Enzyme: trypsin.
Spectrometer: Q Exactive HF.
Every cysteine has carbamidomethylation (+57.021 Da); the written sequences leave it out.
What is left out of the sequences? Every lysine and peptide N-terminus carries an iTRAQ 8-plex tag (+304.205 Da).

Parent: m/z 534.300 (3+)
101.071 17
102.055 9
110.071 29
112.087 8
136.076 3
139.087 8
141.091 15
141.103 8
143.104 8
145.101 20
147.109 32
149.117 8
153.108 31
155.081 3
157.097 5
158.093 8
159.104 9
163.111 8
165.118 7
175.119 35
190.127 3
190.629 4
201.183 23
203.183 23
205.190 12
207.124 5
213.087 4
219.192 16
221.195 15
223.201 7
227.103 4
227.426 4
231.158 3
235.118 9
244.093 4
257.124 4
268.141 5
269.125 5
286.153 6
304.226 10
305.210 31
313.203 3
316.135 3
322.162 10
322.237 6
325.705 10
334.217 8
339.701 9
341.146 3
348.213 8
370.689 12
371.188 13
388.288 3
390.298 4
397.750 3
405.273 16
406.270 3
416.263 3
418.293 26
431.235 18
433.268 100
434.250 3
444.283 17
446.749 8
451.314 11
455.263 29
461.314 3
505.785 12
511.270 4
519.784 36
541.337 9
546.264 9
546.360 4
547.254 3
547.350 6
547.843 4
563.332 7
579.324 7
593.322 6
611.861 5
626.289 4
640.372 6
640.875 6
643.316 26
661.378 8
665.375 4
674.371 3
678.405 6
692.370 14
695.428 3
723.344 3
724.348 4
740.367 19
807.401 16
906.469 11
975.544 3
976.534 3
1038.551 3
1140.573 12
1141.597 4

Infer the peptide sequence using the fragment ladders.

Precursor (3+) at m/z 534.300: neutral mass 1599.878 Da.

y ladder (C-terminus first), start = water + proton (19.018):
y1 175.119: +156.101 = R
y3 416.263: +241.144 = possibly L/I + Q
y4 563.332: +147.069 = F
y5 692.370: +129.038 = E
y6 807.401: +115.031 = D
y7 906.469: +99.068 = V
y9 1140.573: +234.104 = possibly A + Y, or F + S, or H + P
Beyond the last y ion, up to the whole peptide (MH+): 460.31 = R with the terminal +304.21

With a proton (1.007) as the starting point, the b ladder from the N-terminus reads:
b1 461.314: +460.307 = R with the terminal +304.21
b3 695.428: +234.114 = possibly A + Y, or F + S, or H + P
b 1038.551: +343.123 = an unresolved gap

Partial sequence: R(234.114 Da)VDEF(241.144 Da)R.

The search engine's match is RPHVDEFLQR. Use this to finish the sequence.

The gap of 234.114 is PH, calculated 234.112.
The gap of 241.144 is LQ, calculated 241.143.
Total: 1599.879 Da calculated, 1599.878 Da from the precursor.

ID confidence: 99%
Explained peaks: Q immonium = 101.071 | E immonium = 102.055 | H immonium = 110.071 | R-NH3 immonium = 112.087 | y1-NH3 = 158.093 | y1 = 175.119 | b1 2+ = 231.158 | y2-NH3 = 286.153 | cleaved tag = 305.210 | b3-NH3 2+ = 339.701 | b3 2+ = 348.213 | b4 2+ = 397.750 | y3 = 416.263 | b5-NH3 2+ = 446.749 | b5 2+ = 455.263 | b1 = 461.314 | b6-NH3 2+ = 511.270 | b6 2+ = 519.784 | b2-NH3 = 541.337 | y4 = 563.332 | b7 2+ = 593.322 | y5-H2O = 674.371 | b3-NH3 = 678.405 | y5 = 692.370 | b3 = 695.428 | y6 = 807.401 | y7 = 906.469 | b6 = 1038.551 | y9 = 1140.573